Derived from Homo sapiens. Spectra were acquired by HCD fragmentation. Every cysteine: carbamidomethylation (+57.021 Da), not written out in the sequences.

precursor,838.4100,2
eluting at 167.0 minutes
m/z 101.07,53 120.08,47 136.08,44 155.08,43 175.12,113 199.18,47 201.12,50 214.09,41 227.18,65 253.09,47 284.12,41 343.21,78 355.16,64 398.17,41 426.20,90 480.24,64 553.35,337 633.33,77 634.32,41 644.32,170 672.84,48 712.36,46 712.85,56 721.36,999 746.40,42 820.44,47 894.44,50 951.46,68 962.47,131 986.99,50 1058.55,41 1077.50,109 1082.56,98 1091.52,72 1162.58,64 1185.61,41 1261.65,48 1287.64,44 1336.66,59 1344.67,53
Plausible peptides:
- YAPGPLDTDMQQLAR - 0.99
Chemical formula: C72H114N20O24S; Monoisotopic mass: 1674.8036 Da; Mass error: +1.1 ppm; Intensity explained: 54%; Bonds covered: 7 of 14; Observed mass: 1674.805 Da
Marked peaks:
- Q immonium, 101.07
- Y immonium, 136.08
- internal PG, 155.08
- y1, 175.12
- internal PGPLD, 480.24
- y11++, 644.32
- y12++, 672.84
- y13-H2O++, 712.36
- y13-NH3++, 712.85
- y13++, 721.36
- y6, 746.40
- y8, 962.47
- y9, 1077.50
- y11, 1287.64
- y12, 1344.67